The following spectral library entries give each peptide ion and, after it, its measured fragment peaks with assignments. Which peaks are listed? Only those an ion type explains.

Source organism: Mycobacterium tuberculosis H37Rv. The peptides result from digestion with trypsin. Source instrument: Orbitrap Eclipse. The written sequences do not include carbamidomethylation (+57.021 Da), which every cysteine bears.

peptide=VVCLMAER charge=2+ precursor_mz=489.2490
m=133.043 h=159 <imm(C(cam))>,
m=158.092 h=94 <y1-NH3>,
m=171.149 h=673 <a2>,
m=175.119 h=746 <y1>,
m=199.145 h=111 <b2>,
m=359.176 h=95 <b3>,
m=375.200 h=125 <y3>,
m=506.240 h=529 <y4>,
m=601.313 h=91 <y5-H2O>,
m=619.326 h=400 <y5>,
m=779.357 h=999 <y6>,
m=878.430 h=159 <y7>
How sure: 99%